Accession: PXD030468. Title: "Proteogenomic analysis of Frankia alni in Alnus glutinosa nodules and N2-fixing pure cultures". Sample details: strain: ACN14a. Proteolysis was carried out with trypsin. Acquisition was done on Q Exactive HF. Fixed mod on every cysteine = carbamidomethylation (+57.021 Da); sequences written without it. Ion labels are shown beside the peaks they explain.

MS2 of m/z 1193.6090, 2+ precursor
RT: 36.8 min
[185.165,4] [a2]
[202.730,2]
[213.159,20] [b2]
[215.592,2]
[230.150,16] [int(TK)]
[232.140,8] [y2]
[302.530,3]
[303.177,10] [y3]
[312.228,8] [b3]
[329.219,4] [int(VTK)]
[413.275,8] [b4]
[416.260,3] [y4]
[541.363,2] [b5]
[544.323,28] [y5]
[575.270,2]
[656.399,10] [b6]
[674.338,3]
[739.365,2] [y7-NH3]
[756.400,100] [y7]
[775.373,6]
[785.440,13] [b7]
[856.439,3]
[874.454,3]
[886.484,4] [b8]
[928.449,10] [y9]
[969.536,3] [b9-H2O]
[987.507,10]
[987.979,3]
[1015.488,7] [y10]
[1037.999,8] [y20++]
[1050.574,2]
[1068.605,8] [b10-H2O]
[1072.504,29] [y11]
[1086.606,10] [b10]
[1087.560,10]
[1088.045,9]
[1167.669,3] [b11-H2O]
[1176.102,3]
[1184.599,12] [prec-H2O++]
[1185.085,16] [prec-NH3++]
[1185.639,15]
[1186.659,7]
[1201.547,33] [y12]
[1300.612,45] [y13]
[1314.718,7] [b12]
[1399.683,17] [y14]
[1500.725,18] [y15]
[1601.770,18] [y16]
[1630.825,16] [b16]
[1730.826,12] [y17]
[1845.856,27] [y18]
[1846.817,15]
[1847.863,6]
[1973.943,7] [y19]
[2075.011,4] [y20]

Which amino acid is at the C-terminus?
R = arginine.

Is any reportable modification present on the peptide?
No, none.

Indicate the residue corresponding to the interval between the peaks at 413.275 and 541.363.
The match is lysine (K): gap 128.088, residue mass 128.095.

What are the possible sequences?
IVVTKDETTVVEGSGDPDQIAGR
Estimated probability: 99%

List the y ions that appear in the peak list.
y2, y3, y4, y5, y7, y9, y10, y11, y12, y13, y14, y15, y16, y17, y18, y19 and y20.

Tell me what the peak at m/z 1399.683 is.
Identity of m/z 1399.683: y14 - the last 14 residues (VVEGSGDPDQIAGR), charge 1+.